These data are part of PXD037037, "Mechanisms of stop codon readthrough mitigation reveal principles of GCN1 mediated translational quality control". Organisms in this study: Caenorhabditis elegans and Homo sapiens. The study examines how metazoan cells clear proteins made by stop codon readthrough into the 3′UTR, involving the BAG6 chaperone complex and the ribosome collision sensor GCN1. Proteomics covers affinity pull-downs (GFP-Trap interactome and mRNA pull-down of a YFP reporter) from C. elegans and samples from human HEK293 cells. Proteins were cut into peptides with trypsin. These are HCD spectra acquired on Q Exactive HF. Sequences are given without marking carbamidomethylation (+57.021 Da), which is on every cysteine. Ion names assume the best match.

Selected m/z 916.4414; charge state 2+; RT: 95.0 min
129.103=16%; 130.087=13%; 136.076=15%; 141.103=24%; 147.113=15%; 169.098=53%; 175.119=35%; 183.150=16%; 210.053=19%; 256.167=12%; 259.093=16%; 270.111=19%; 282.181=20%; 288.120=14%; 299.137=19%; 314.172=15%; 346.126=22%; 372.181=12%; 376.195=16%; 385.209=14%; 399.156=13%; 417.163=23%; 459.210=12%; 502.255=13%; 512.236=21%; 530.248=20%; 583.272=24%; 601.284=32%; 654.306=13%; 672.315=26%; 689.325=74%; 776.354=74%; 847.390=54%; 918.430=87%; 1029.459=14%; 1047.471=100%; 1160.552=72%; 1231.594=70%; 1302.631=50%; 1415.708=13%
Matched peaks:
175.119	y1 +R
376.195	y3 +NS
689.325	y6 +PSE
776.354	y7 +S
847.390	y8 +A
918.430	y9 +A
1047.471	y10 +E
1160.552	y11 +L
1231.594	y12 +A
1302.631	y13 +A
1415.708	y14 +L
288.120	b3 +ASE
417.163	b4 +E
530.248	b5 +L
601.284	b6 +A
672.315	b7 +A
1029.459	y10-H2O
270.111	b3-H2O
399.156	b4-H2O
512.236	b5-H2O
583.272	b6-H2O
654.306	b7-H2O
502.255	a5
256.167	internal LAA
259.093	internal EE
314.172	internal ELA
346.126	internal SEE
385.209	internal ELAA
459.210	internal SEEL
Rank 1: ASEELAALEAASPSENSR
Confidence in the match: 0.99
Formula: C74H122N22O32
Error: +4.7 ppm
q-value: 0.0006
Source protein: Guided entry of tail-anchored proteins factor 1 (wrb-1, Q8WTM8)
Protein positions: 90-107
Order not shown by the fragments: A1-E3, P13-E15, N16-S17